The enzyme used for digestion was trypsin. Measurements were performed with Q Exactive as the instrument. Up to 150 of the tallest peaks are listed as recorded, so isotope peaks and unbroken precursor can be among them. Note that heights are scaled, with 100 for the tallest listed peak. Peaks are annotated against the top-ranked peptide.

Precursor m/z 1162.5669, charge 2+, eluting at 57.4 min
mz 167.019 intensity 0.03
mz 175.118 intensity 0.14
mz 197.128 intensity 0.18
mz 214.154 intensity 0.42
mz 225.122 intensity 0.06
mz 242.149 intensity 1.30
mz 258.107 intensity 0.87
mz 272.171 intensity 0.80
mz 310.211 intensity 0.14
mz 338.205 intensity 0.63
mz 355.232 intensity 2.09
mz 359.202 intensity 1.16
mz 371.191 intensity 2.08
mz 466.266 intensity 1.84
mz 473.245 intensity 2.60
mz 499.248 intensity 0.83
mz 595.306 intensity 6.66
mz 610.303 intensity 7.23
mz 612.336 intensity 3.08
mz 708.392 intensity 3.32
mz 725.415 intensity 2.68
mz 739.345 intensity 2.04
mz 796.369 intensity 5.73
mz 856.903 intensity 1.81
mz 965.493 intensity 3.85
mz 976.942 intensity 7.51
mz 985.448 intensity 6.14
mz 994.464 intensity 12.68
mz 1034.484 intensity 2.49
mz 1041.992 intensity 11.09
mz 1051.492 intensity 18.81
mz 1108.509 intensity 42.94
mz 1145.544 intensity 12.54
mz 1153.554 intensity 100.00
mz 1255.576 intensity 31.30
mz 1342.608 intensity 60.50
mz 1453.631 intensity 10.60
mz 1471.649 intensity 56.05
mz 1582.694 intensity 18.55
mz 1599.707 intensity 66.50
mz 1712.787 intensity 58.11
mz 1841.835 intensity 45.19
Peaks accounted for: 175.118 (y1 +R), 272.171 (y2 +P), 359.202 (y3 +S), 473.245 (y4 +N), 610.303 (y5 +H), 739.345 (y6 +E), 796.369 (y7 +G), 994.464 (y9 +PT), 1051.492 (y10 +G), 1108.509 (y11 +G), 1255.576 (y12 +F), 1342.608 (y13 +S), 1471.649 (y14 +E), 1599.707 (y15 +Q), 1712.787 (y16 +L), 856.903 (y16++), 1841.835 (y17 +E), 985.448 (y18++ +Q), 1041.992 (y19++ +L), 242.149 (b2 +QL), 355.232 (b3 +L), 612.336 (b5 +QE), 725.415 (b6 +L), 1453.631 (y14-H2O), 1582.694 (y15-NH3), 976.942 (y18-NH3++), 225.122 (b2-NH3), 338.205 (b3-NH3), 466.266 (b4-NH3), 595.306 (b5-NH3), 708.392 (b6-NH3), 965.493 (b8-NH3), 214.154 (a2), 1153.554 (p-H2O++), 258.107 (internal-QE), 371.191 (internal-LQE), 499.248 (internal-QELQ)
Potential peptides: {"QLLQELQESFGGPTGEHNSPR": 0.99}
Modified residues: none
Monoisotopic mass: 2323.1193 Da
Matched intensity: 97%
Bonds covered: 18 of 20
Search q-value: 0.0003
Observed mass: 2323.119 Da
Stretches of unproven order: Q1-L2, P13-T14